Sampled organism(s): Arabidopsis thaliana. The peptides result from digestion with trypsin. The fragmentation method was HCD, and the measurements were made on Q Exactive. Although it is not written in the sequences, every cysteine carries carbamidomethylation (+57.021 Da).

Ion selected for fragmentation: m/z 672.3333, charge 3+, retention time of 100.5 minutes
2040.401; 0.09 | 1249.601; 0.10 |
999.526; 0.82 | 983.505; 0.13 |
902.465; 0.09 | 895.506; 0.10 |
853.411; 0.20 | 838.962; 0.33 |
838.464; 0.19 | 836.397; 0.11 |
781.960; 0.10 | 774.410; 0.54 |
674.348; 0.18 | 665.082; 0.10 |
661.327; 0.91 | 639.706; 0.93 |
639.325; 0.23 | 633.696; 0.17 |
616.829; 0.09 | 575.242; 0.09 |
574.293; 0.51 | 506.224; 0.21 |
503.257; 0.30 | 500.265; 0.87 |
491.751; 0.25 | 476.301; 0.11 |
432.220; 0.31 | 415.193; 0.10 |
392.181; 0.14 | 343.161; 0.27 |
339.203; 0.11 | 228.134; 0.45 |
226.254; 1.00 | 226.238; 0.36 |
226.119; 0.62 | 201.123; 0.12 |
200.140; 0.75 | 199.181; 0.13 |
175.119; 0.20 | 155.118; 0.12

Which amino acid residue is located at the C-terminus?
The residue is lysine (K).

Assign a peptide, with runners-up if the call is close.
1. NIDYLFSYPQLSAAGNNK 0.99

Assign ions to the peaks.
432.220 y4 | 503.257 y5 | 574.293 y6 | 661.327 y7 | 774.410 y8 | 902.465 y9 | 999.526 y10 | 500.265 y10++ | 228.134 b2 | 343.161 b3 | 506.224 b4 | 853.411 b7 | 415.193 y4-NH3 | 491.751 y10-NH3++ | 200.140 a2 | 201.123 int LS | 226.119 int PQ | 339.203 int PQL | 392.181 int IDY

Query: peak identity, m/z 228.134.
The m/z 228.134 peak is b2, meaning the first 2 residues (NI), charge 1+.